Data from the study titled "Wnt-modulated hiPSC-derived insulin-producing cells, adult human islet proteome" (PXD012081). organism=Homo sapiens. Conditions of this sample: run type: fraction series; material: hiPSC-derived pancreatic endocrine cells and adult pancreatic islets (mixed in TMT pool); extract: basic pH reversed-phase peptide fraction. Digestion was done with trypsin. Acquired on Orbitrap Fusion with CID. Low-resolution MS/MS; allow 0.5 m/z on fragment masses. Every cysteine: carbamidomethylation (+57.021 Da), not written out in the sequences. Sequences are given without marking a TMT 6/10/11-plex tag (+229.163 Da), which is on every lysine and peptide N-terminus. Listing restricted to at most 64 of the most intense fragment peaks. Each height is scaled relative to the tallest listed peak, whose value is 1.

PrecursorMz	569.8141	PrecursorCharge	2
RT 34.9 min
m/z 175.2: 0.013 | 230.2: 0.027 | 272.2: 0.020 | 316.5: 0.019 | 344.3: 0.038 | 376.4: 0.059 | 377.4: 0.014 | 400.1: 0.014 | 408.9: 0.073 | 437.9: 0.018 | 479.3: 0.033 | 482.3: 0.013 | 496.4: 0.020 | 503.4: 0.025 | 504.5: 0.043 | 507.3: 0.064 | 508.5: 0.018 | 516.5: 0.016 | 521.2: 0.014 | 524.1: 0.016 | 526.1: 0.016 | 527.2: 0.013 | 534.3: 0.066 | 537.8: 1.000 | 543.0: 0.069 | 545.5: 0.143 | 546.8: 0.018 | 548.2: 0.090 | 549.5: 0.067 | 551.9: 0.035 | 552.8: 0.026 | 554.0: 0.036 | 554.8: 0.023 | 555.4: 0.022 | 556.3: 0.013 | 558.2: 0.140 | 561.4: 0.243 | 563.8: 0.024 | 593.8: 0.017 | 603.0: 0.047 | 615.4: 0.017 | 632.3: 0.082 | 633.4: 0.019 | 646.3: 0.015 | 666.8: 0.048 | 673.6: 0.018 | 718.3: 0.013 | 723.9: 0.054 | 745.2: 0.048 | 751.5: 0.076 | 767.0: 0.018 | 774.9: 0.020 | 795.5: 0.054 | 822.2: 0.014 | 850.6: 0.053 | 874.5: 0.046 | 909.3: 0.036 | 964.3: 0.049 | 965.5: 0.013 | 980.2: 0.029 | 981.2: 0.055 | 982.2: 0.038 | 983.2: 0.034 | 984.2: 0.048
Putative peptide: NYPFVNR
Posterior probability: 0.98
Mods: only the fixed ones
Chemical formula: C50[13C]4H80N13[15N]O13
Theoretical neutral mass: 1137.6134 Da
Error: +0.2 ppm
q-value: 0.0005
Protein match: Telomeric repeat-binding factor 2 (TERF2, Q15554)
Neutral mass: 1137.614 Da
Order taken from the database: P3-F4, N6-R7
Peak labels: y5 (632.3); y6 (795.5); b1 (344.3); b2 (507.3); b4 (751.5); b5 (850.6); y2-NH3 (272.2); a2 (479.3); y5+i (633.4)